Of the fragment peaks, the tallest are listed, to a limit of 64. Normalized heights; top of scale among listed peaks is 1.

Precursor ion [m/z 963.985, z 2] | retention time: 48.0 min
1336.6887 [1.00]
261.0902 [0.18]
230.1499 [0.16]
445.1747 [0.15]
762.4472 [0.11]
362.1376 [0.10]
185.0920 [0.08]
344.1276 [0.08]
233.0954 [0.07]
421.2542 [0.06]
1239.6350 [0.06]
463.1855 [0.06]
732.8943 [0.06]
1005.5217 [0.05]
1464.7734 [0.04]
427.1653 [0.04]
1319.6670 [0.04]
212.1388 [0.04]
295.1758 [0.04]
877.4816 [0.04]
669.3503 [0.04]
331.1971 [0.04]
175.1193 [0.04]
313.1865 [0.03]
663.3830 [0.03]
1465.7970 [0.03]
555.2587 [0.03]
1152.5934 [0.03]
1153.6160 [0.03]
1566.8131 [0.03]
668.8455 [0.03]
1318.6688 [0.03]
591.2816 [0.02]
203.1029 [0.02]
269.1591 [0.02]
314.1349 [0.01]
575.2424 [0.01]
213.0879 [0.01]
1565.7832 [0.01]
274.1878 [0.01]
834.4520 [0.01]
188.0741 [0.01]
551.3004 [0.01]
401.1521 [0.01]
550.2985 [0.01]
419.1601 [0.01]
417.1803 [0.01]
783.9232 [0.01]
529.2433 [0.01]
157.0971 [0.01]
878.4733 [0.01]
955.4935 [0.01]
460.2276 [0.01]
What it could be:
- METTKPSFQDVLEFVR | 0.99
Modifications: none
Formula: C86H135N21O27S
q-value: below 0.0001
Measured neutral mass: 1925.955 Da
Stretches of unproven order: M1-E2
Marked peaks: 1336.6887 y_11, 261.0902 b_2, 230.1499 internal TK, 445.1747 b_4-H2O, 762.4472 y_6, 362.1376 b_3, 185.0920 internal PS, 344.1276 b_3-H2O, 233.0954 a_2, 421.2542 y_3, 1239.6350 y_10, 463.1855 b_4, 732.8943 y_12++, 1005.5217 y_8, 1464.7734 y_12, 1319.6670 y_11-NH3, 212.1388 internal TK-H2O, 295.1758 internal KPS-H2O, 877.4816 y_7, 669.3503 y_11++ iso1, 331.1971 internal TTK, 175.1193 y_1, 313.1865 internal KPS, 663.3830 y_5, 1152.5934 y_9, 668.8455 y_11++, 1318.6688 y_11-H2O, 591.2816 b_5, 203.1029 internal TT, 575.2424 internal PSFQD, 274.1878 y_2, 550.2985 y_4, 157.0971 internal PS-CO

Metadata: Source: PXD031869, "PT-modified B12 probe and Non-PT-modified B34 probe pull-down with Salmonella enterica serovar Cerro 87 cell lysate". Organism: Salmonella enterica subsp. enterica serovar Cerro. Conditions of this sample: strain: Cerro 87; material: cell lysate pull-down; medium: LB; treatment: PT-modified DNA probe B12 pull-down. Digestion was done with trypsin. The spectra were recorded on Q Exactive.